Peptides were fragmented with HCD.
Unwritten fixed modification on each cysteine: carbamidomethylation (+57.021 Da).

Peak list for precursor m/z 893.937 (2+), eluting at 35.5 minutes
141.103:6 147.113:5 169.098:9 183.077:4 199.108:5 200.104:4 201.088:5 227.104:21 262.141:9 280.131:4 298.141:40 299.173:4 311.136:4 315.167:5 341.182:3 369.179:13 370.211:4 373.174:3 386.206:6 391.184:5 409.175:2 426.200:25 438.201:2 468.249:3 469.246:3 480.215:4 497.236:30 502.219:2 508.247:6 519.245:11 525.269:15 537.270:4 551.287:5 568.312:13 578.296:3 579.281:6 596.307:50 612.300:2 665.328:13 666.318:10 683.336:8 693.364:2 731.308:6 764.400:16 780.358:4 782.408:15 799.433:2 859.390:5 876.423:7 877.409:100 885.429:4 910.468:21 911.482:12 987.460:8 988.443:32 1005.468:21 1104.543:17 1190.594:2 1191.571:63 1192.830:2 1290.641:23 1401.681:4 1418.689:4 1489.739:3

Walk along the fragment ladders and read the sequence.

Since the precursor at m/z 893.937 has charge 2+, its neutral mass is 1785.859 Da.

With water plus a proton (19.018) as the starting point, the y ladder from the C-terminus reads:
y1 147.113: +128.095 = K
y2 262.141: +115.028 = D
y3 391.184: +129.043 = a gap consistent with E
y4 519.245: +128.061 = Q
y5 666.318: +147.073 = F
y6 780.358: +114.040 = N
y7 877.409: +97.051 = P
y8 1005.468: +128.059 = Q
y9 1104.543: +99.075 = V
y10 1191.571: +87.028 = S
y11 1290.641: +99.070 = V
y12 1418.689: +128.048 = Q
y13 1489.739: +71.050 = A
Remaining mass between the last y ion and MH+: 297.13 = an unresolved gap

With a proton (1.007) as the starting point, the b ladder from the N-terminus reads:
b2 169.098: +168.091 = a gap that fits A + P (order open)
b3 298.141: +129.043 = E
b4 369.179: +71.038 = A
b5 497.236: +128.057 = Q
b6 596.307: +99.071 = V
b7 683.336: +87.029 = S
b8 782.408: +99.072 = V
b9 910.468: +128.060 = Q

Reading, N- to C-terminus: [168.091 Da]EAQVSVQPNFQ[129.043 Da]DK (unresolved stretches are given as masses).

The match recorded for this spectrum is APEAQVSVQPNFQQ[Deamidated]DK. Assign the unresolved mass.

AP weighs 168.090, for the gap of 168.091.
Q[Deamidated] weighs 129.043, for the gap of 129.043.
Its calculated mass is 1785.853 Da, and the precursor gives 1785.859.

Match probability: 98%
Identified fragments:
141.103  a2
147.113  y1
169.098  b2
183.077  EA-H2O internal
199.108  PE-CO internal
200.104  AQ internal
201.088  EA internal
227.104  PE internal
262.141  y2
280.131  b3-H2O
298.141  b3
299.173  AQV internal
315.167  QVS internal
341.182  a4
369.179  b4
373.174  y3-H2O
386.206  AQVS internal
391.184  y3
426.200  PEAQ internal
469.246  a5
480.215  b5-NH3
497.236  b5
502.219  y4-NH3
519.245  y4
525.269  PEAQV internal
568.312  a6
578.296  b6-H2O
579.281  b6-NH3
596.307  b6
612.300  PEAQVS internal
665.328  b7-H2O
666.318  y5
683.336  b7
731.308  PNFQQ[Deamidated]D internal
764.400  b8-H2O
780.358  y6
782.408  b8
877.409  y7
885.429  precursor-NH3(2+)
910.468  b9
987.460  y8-H2O
988.443  y8-NH3
1005.468  y8
1104.543  y9
1191.571  y10
1290.641  y11
1401.681  y12-NH3
1418.689  y12
1489.739  y13